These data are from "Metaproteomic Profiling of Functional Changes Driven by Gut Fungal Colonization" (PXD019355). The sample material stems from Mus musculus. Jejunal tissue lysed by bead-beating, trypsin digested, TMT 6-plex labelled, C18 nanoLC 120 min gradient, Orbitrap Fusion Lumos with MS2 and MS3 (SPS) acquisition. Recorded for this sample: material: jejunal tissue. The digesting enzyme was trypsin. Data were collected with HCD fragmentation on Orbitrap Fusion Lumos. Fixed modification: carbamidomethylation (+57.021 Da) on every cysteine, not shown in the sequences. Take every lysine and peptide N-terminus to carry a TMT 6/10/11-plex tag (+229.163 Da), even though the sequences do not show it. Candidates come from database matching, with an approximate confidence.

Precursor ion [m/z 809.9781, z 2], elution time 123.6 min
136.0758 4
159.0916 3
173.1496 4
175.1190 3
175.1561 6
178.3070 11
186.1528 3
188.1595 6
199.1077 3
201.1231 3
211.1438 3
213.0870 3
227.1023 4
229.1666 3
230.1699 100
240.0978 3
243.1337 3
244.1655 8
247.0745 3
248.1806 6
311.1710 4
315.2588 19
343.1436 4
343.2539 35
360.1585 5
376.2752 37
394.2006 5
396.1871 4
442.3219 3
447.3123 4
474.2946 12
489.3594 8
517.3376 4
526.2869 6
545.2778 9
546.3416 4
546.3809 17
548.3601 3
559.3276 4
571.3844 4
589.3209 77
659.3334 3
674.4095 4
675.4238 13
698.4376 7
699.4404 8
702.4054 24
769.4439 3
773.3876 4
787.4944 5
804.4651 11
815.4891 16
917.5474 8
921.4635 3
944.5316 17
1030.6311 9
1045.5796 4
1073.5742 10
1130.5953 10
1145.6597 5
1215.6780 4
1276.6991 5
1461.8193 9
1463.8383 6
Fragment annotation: 376.28 y1, 489.36 y2, 546.38 y3, 675.42 y4, 804.47 y5, 917.55 y6, 1030.63 y7, 1145.66 y8, 1276.70 y9, 343.25 b1, 474.29 b2, 589.32 b3, 702.41 b4, 815.49 b5, 944.53 b6, 1073.57 b7, 1130.60 b8, 315.26 a1, 674.41 a4, 787.49 a5, 1045.58 a7, 243.13 LE internal, 247.07 MD internal, 360.16 MDL internal, 230.17 tag ion
Candidates:
1) LMDLLEEGLK: 99%
PTMs: only the fixed ones
Calculated monoisotopic mass: 1617.9417 Da
Matched intensity: 72%
Bond coverage: 9 of 9
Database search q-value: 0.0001
Measured neutral mass: 1617.942 Da
Stretches of unproven order: none